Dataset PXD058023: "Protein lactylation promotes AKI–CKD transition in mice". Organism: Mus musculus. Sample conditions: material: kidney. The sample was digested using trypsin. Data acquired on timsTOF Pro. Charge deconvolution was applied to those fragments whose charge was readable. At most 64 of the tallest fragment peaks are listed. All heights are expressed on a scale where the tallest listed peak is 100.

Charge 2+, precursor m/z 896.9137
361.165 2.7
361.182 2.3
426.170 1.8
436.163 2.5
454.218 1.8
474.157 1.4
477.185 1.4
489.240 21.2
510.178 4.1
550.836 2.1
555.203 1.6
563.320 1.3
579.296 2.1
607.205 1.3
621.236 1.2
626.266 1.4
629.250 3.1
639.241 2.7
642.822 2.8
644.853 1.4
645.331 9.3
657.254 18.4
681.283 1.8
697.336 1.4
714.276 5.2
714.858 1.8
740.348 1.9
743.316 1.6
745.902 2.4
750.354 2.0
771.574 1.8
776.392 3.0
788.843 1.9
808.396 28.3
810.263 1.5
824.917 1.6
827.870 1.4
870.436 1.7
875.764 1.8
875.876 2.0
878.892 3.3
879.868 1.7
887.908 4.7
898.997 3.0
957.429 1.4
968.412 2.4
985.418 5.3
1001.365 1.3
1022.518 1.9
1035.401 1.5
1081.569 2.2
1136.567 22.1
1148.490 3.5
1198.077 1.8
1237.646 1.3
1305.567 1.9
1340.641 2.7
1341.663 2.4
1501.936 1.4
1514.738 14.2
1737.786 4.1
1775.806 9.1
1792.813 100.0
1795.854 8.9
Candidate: DYSSGFGGK(hib)YGVQADR [90%]
Elemental formula: C78H113N21O28 | Precursor mass error: +3.6 ppm | Intensity explained: 71% | Bond coverage: 10 of 15 | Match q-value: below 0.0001 | Source protein: Src substrate cortactin (Cttn, Q60598) | Residues: 153-168 | Taxon: Mus musculus | Neutral mass: 1791.813 Da
Peak assignments:
361.165 2.7 n/a
361.182 2.3 y3
426.170 1.8 n/a
436.163 2.5 n/a
454.218 1.8 n/a
474.157 1.4 n/a
477.185 1.4 n/a
489.240 21.2 y4
510.178 4.1 b5
550.836 2.1 n/a
555.203 1.6 n/a
563.320 1.3 n/a
579.296 2.1 n/a
607.205 1.3 n/a
621.236 1.2 n/a
626.266 1.4 n/a
629.250 3.1 n/a
639.241 2.7 b6-H2O
642.822 2.8 n/a
644.853 1.4 n/a
645.331 9.3 y6
657.254 18.4 b6
681.283 1.8 n/a
697.336 1.4 n/a
714.276 5.2 b7
714.858 1.8 n/a
740.348 1.9 n/a
743.316 1.6 n/a
745.902 2.4 n/a
750.354 2.0 n/a
771.574 1.8 n/a
776.392 3.0 n/a
788.843 1.9 n/a
808.396 28.3 y7
810.263 1.5 n/a
824.917 1.6 n/a
827.870 1.4 n/a
870.436 1.7 n/a
875.764 1.8 n/a
875.876 2.0 n/a
878.892 3.3 n/a
879.868 1.7 n/a
887.908 4.7 prec-H2O²⁺
898.997 3.0 n/a
957.429 1.4 a9
968.412 2.4 b9-NH3
985.418 5.3 b9
1001.365 1.3 n/a
1022.518 1.9 y8
1035.401 1.5 n/a
1081.569 2.2 n/a
1136.567 22.1 y10
1148.490 3.5 b10
1198.077 1.8 n/a
1237.646 1.3 n/a
1305.567 1.9 n/a
1340.641 2.7 y12
1341.663 2.4 n/a
1501.936 1.4 n/a
1514.738 14.2 y14
1737.786 4.1 n/a
1775.806 9.1 n/a
1792.813 100.0 prec
1795.854 8.9 n/a